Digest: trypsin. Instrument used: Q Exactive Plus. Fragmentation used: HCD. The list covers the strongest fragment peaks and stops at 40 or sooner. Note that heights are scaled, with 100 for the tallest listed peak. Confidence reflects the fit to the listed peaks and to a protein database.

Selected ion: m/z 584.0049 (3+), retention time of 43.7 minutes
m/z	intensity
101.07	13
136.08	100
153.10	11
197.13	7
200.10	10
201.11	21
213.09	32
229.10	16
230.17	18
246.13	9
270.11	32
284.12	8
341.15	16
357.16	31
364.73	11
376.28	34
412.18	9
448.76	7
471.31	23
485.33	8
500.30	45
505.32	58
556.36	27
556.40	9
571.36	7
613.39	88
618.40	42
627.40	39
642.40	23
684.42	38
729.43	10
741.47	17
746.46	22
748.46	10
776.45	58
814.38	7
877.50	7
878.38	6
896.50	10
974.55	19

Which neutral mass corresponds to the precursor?
Neutral mass = 3 × (m/z − 1.00728) = 1748.993 Da.

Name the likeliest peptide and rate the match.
{"(tmt)-GVNIYPMQIEK(tmt)": 0.99}

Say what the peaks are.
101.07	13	Q immonium
136.08	100	Y immonium
153.10	11	unknown
197.13	7	unknown
200.10	10	unknown
201.11	21	internal-PM-CO
213.09	32	unknown
229.10	16	internal-PM
230.17	18	cleaved tag
246.13	9	unknown
270.11	32	unknown
284.12	8	unknown
341.15	16	unknown
357.16	31	internal-PMQ
364.73	11	y4-H2O 2+
376.28	34	y1
412.18	9	unknown
448.76	7	unknown
471.31	23	unknown
485.33	8	unknown
500.30	45	b3
505.32	58	y2
556.36	27	unknown
556.40	9	unknown
571.36	7	unknown
613.39	88	b4
618.40	42	y3
627.40	39	unknown
642.40	23	unknown
684.42	38	unknown
729.43	10	y4-NH3
741.47	17	unknown
746.46	22	y4
748.46	10	a5
776.45	58	b5
814.38	7	unknown
877.50	7	y5
878.38	6	unknown
896.50	10	unknown
974.55	19	y6